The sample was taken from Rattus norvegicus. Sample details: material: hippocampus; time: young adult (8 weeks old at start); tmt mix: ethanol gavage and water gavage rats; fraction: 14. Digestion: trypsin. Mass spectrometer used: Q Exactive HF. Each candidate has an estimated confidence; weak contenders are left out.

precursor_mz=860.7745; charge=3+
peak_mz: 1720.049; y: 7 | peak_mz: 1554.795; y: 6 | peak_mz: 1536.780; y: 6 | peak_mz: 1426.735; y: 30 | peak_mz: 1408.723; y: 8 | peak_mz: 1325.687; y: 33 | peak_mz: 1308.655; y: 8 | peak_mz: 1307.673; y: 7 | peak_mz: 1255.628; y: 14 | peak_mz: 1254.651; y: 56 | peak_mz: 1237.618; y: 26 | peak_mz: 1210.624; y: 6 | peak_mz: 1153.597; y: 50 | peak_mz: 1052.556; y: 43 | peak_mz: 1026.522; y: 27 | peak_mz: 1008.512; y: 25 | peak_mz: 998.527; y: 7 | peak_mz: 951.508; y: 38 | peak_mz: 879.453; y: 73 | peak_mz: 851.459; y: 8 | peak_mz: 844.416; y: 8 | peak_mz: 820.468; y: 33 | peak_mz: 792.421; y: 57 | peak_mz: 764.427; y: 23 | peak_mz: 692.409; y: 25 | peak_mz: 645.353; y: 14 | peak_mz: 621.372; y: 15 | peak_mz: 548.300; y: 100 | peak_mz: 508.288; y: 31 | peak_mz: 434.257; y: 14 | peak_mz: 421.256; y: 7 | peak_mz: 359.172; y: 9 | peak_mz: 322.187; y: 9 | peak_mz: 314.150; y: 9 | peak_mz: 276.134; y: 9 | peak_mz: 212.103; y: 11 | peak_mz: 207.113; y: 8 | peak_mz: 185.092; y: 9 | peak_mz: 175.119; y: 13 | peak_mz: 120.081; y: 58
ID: (+304.21)-ENPFSFQTATTTMQAISVFR
Reliability: 0.99
Other candidates: -
PTMs: a TMTpro tag on the N-terminus
Elemental formula: C109[13C]7H179N27[15N]2O35S
Cleavages seen: 19 of 19
Species: Rattus norvegicus
Order taken from the database: none
Assignments:
- y1, 175.12
- y2, 322.19
- y3, 421.26
- y4, 508.29
- y5, 621.37
- y6, 692.41
- y7, 820.47
- y8, 951.51
- y9, 1052.56
- y10, 1153.60
- y11, 1254.65
- y12, 1325.69
- y13, 1426.74
- y14, 1554.80
- b1, 434.26
- b2, 548.30
- b3, 645.35
- b4, 792.42
- b5, 879.45
- b6, 1026.52
- b8, 1255.63
- y12-H2O, 1307.67
- y13-H2O, 1408.72
- y14-H2O, 1536.78
- b6-H2O, 1008.51
- b8-H2O, 1237.62
- b9-H2O, 1308.66
- a4, 764.43
- a5, 851.46
- a6, 998.53
- internal NP, 212.10
- internal FQ, 276.13
- internal NPF, 359.17
- Imm-F, 120.08